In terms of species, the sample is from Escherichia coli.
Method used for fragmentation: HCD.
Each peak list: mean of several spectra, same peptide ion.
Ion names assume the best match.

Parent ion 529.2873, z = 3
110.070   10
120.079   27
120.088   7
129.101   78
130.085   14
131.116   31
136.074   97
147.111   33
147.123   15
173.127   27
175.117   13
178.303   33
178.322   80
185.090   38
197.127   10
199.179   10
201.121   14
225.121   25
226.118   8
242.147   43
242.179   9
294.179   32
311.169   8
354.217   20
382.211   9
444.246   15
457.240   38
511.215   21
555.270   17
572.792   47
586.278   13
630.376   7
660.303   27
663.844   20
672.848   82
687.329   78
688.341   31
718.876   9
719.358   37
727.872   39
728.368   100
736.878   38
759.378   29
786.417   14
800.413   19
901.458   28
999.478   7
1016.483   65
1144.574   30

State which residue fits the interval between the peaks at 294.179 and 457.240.
The peaks are 163.061 apart, matching tyrosine (Y) with residue mass 163.063.

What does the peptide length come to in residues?
It contains 13 residues.

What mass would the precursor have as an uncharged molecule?
1584.840 Da, from (m/z − 1.00728) × 3.

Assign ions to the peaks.
147.111: y1, 294.179: y2, 457.240: y3, 586.278: y4, 687.329: y5, 800.413: y6, 901.458: y7, 1016.483: y8, 1144.574: y9, 572.792: y9 2+, 672.848: y11 2+, 736.878: y12 2+, 242.147: b2, 129.101: y1-H2O, 130.085: y1-NH3, 663.844: y11-H2O 2+, 727.872: y12-H2O 2+, 728.368: y12-NH3 2+, 225.121: b2-NH3, 311.169: b3-H2O, 173.127: internal SL-CO, 201.121: internal SL, 242.179: internal LK, 444.246: internal SLKD, 120.079: Imm-F, 136.074: Imm-Y, 688.341: y5 iso1

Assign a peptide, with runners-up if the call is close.
IQSLKDTLTEYFK
ID confidence: 99%